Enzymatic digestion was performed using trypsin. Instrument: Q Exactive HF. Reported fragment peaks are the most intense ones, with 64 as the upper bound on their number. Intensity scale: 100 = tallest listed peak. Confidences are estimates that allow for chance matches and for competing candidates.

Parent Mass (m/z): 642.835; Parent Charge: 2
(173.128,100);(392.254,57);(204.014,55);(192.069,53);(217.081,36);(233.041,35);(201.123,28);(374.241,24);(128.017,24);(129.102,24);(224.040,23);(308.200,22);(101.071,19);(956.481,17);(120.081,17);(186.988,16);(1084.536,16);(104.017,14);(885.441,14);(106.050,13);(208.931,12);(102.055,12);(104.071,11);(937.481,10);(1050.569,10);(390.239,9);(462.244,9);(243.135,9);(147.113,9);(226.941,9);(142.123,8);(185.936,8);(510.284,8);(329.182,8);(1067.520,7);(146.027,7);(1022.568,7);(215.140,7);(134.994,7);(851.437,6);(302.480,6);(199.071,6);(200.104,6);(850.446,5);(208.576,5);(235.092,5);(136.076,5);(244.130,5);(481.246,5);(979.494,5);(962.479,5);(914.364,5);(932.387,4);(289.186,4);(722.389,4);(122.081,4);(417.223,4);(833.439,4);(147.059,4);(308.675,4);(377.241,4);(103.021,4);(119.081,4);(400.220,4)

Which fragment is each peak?
106.05 = y1 +S; 235.09 = y2 +E; 722.39 = y6; 885.44 = y7 +Y; 956.48 = y8 +A; 1084.54 = y9 +Q; 201.12 = b2 +SI; 329.18 = b3 +Q; 400.22 = b4 +A; 937.48 = b8; 1050.57 = b9 +L; 217.08 = y2-H2O; 1067.52 = y9-NH3; 173.13 = a2; 462.24 = int AYRA; 101.07 = imm Q; 102.06 = imm E; 120.08 = imm F; 136.08 = imm Y

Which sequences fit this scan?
{"SIQAYRAFLES": 0.99}

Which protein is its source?
M18 family aminopeptidase (DFE_1690, A0A2Z6AZ32), residues 452 to 462.